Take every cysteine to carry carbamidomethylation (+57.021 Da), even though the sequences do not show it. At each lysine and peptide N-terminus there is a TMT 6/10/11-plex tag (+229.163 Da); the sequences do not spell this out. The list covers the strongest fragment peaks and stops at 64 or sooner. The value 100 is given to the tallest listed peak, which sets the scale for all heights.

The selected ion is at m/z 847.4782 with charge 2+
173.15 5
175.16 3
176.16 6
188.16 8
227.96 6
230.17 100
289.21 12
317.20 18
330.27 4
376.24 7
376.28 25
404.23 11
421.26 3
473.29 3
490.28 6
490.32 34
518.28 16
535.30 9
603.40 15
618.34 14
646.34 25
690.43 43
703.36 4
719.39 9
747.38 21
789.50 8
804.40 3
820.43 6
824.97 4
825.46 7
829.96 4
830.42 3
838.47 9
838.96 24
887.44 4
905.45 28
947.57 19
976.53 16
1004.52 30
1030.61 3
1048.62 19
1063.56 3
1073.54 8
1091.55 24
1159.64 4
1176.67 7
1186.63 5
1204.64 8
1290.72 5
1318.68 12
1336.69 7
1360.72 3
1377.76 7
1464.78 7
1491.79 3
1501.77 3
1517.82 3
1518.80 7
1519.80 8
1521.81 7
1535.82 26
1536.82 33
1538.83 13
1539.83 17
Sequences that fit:
#1 SSNQTTGVSINK (confident, 99%)
Precursor mass error: +0.4 ppm
Matched intensity: 75%
Stretches of unproven order: T6-G7
Peaks accounted for: 376.28: y1 | 490.32: y2 | 603.40: y3 | 690.43: y4 | 789.50: y5 | 947.57: y7 | 1048.62: y8 | 1176.67: y9 | 1290.72: y10 | 1377.76: y11 | 317.20: b1 | 404.23: b2 | 518.28: b3 | 646.34: b4 | 747.38: b5 | 905.45: b7 | 1004.52: b8 | 1091.55: b9 | 1204.64: b10 | 1318.68: b11 | 473.29: y2-NH3 | 1030.61: y8-H2O | 1159.64: y9-NH3 | 1360.72: y11-NH3 | 830.42: b6-H2O | 887.44: b7-H2O | 1073.54: b9-H2O | 1186.63: b10-H2O | 289.21: a1 | 376.24: a2 | 490.28: a3 | 618.34: a4 | 719.39: a5 | 976.53: a8 | 1063.56: a9 | 838.47: precursor-H2O 2+ | 838.96: precursor-NH3 2+ | 230.17: cleaved tag

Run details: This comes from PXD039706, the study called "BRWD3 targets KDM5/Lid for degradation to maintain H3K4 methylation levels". Sample origin: Drosophila melanogaster. Sample conditions: material: embryos; time: 18-24 h after egg laying; extract: anti-HA immunoprecipitation; mixed conditions: BRWD3-HA IP and Oregon-R control IP, 3 replicates each. Digestion: trypsin. MS instrument: Orbitrap Fusion | fragmentation: HCD.